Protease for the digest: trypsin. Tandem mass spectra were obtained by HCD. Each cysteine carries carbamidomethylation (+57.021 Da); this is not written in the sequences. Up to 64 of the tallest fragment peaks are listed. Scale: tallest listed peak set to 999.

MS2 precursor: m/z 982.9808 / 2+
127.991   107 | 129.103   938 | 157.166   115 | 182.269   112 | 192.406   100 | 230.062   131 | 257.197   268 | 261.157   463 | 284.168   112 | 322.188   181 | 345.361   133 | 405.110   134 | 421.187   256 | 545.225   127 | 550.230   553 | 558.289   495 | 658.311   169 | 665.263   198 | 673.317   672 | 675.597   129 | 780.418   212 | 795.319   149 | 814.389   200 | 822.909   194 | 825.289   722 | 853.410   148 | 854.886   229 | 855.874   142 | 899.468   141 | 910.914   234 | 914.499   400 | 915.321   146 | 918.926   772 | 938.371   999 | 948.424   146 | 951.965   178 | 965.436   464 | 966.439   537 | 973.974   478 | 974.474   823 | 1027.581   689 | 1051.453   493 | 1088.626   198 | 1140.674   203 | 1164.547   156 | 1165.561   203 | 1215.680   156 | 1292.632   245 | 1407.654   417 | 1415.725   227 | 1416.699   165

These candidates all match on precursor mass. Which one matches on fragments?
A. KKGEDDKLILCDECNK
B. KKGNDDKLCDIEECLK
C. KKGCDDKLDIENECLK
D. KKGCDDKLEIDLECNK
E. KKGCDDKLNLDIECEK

A. The matched b and y ions number 19 for A, 5 for B, 4 for C, 7 for D and 3 for E.

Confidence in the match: 99%
Matched peaks: 129.103 [y1-H2O+], 257.197 [b2+], 261.157 [y2+], 405.110 [internal CDE], 421.187 [y3+], 550.230 [y4+], 558.289 [b5+], 665.263 [y5+], 673.317 [b6+], 825.289 [y6+], 854.886 [y14++], 914.499 [b8+], 918.926 [y15++], 938.371 [y7+], 973.974 [precursor-H2O++], 974.474 [precursor-NH3++], 1027.581 [b9+], 1051.453 [y8+], 1140.674 [b10+], 1164.547 [y9+], 1292.632 [y10+], 1407.654 [y11+], 1415.725 [b12+]